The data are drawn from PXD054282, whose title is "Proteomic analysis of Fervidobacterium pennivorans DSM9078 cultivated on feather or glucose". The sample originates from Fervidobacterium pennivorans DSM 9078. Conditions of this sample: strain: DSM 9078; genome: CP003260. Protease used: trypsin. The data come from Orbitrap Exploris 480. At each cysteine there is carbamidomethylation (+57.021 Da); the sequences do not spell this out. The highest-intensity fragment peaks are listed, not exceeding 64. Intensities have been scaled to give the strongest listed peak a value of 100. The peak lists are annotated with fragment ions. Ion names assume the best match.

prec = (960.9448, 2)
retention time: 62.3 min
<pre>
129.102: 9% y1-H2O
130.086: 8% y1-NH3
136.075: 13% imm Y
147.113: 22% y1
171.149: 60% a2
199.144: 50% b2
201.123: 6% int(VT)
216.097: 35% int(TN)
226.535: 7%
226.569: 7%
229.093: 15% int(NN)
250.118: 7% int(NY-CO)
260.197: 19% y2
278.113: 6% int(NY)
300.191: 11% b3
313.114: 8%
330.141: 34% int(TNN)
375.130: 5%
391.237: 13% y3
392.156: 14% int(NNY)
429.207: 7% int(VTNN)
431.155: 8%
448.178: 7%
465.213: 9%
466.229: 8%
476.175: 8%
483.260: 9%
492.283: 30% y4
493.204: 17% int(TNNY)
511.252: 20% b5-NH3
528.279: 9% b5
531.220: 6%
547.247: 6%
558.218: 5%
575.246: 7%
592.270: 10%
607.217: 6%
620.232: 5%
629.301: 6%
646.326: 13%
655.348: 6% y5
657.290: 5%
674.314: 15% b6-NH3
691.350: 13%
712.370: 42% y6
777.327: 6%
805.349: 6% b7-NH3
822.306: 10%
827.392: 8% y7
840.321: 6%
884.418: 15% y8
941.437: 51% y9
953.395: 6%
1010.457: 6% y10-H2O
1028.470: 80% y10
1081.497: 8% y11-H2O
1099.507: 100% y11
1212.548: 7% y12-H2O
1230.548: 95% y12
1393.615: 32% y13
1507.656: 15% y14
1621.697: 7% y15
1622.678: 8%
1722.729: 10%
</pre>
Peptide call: VVTNNYMASGGDGYTMLK
Reliability: high, 99%
Modified residues: none
Calculated monoisotopic mass: 1919.8757 Da
Explained intensity: 81%
Backbone bonds with an ion: 16 of 17
Source protein: 5'-nucleotidase/2',3'-cyclic phosphodiesterase-like hydrolase (Ferpe_0915, H9UBY3)
Observed mass: 1919.875 Da